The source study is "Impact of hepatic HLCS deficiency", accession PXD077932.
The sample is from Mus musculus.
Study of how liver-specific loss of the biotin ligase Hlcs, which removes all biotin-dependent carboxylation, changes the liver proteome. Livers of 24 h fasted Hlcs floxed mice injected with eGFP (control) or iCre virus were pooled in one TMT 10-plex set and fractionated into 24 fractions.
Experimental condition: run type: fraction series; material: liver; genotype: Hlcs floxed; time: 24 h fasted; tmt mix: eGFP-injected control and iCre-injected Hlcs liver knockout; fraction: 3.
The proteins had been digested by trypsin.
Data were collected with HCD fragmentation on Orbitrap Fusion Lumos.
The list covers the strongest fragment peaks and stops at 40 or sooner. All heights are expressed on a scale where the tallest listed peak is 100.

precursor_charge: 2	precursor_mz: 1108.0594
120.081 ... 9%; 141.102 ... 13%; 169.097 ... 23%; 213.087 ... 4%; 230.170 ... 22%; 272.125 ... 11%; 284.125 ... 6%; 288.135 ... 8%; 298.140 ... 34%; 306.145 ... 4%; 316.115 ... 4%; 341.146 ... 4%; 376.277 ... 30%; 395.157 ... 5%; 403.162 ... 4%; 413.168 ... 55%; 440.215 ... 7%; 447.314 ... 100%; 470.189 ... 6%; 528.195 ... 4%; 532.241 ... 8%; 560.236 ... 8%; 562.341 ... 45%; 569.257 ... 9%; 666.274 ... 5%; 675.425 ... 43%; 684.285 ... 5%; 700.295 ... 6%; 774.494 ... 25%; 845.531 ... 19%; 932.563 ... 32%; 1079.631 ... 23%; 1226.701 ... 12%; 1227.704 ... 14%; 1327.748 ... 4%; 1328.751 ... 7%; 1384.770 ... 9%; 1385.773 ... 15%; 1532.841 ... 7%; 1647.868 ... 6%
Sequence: VGDPAEDFGTFFSAVIDAK(+229.16)
ID confidence: confident, 99%
PTMs: a TMT 6/10/11-plex tag on K19
Precursor error: -0.2 ppm
Explained intensity: 93%
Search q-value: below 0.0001
Order taken from the database: V1-D3, P4-A5
What each peak is:
Imm-F: 120.08
int. PA-CO: 141.10
int. PA: 169.10
int. DP: 213.09
whole tag: 230.17
b(3): 272.13
int. DPA: 284.13
int. FGT-H2O: 288.14
int. PAE: 298.14
int. FGT: 306.15
int. AED: 316.12
int. GDPA: 341.15
y(1): 376.28
int. DPAE: 413.17
b(5): 440.22
y(2): 447.31
int. PAEDF: 560.24
y(3): 562.34
b(6): 569.26
b(7)-H2O: 666.27
y(4): 675.43
b(7): 684.29
y(5): 774.49
y(6): 845.53
y(7): 932.56
y(8): 1079.63
y(9): 1226.70
y(9) iso1: 1227.70
y(10): 1327.75
y(10) iso1: 1328.75
y(11): 1384.77
y(11) iso1: 1385.77